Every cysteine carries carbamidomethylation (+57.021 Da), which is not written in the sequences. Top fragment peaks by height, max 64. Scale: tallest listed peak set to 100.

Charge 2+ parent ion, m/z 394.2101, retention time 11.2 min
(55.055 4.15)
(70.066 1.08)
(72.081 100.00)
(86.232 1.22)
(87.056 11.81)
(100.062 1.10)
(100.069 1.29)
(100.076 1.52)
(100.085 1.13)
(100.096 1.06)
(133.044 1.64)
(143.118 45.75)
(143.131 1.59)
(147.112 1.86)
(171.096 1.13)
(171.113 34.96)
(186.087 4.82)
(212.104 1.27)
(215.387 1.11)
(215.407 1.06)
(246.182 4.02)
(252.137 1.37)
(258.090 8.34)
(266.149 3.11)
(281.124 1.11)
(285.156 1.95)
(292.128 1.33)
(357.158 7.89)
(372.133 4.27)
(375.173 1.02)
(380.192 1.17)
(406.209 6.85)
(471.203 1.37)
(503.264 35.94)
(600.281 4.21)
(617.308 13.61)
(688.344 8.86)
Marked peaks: 147.112 -> y1 +K; 246.182 -> y2 +V; 406.209 -> y3 +C; 503.264 -> y4 +P; 252.137 -> y4(2+); 617.308 -> y5 +N; 688.344 -> y6 +A; 171.113 -> b2 +VA; 285.156 -> b3 +N; 600.281 -> y5-NH3; 143.118 -> a2; 186.087 -> internal-AN; 212.104 -> internal-NP; 258.090 -> internal-PC; 357.158 -> internal-PCV; 372.133 -> internal-NPC; 471.203 -> internal-NPCV; 70.066 -> imm. P; 72.081 -> imm. V; 87.056 -> imm. N; 133.044 -> imm. C(cam)
Proposed sequence: VANPCVK
Confidence in the match: 99%
PTMs: only the fixed ones
Monoisotopic mass: 786.4058 Da
Error: -0.2 ppm
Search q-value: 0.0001
Source protein: Antithrombin-III (SERPINC1, P01008)
Location: 458-464
Residues whose order the peaks leave open: none

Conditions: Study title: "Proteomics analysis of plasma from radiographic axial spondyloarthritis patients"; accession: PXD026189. Species of origin: Homo sapiens. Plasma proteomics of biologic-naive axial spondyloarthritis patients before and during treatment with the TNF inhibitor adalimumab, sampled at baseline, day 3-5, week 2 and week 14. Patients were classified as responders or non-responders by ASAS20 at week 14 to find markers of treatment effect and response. Proteolytic enzyme: trypsin. MS instrument: Q Exactive HF.